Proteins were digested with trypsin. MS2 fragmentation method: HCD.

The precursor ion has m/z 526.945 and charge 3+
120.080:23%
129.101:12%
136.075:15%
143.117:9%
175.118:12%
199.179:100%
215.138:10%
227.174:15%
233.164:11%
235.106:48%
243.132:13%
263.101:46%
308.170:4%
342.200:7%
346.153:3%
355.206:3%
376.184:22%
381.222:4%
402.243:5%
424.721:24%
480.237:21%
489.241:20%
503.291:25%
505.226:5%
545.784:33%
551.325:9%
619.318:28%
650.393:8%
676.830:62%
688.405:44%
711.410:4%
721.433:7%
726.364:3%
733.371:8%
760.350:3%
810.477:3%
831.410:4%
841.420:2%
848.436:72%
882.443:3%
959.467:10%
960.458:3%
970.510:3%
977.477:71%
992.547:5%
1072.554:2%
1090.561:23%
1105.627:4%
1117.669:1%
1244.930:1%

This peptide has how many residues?
The peptide has 13 residues.

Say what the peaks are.
Imm-F (120.080) | y1+ (175.118) | a2+ (199.179) | int(LE-CO) (215.138) | b2+ (227.174) | int(DF-CO) (235.106) | int(LE) (243.132) | int(DF) (263.101) | b3+ (342.200) | int(C[Carbamidomethyl]GK) (346.153) | int(IDF) (376.184) | y3+ (402.243) | y7++ (424.721) | y8-H2O++ (480.237) | y8++ (489.241) | y4+ (503.291) | int(DFLE) (505.226) | y9++ (545.784) | y10++ (619.318) | y11++ (676.830) | y6+ (688.405) | y12++ (733.371) | y7-NH3+ (831.410) | y7+ (848.436) | y8-H2O+ (959.467) | y8-NH3+ (960.458) | y8+ (977.477) | y9-H2O+ (1072.554) | y9+ (1090.561)

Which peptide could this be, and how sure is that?
LIDFLEC[Carbamidomethyl]GKTNLR
Chance of being right: 99%

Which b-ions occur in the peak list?
b2 and b3.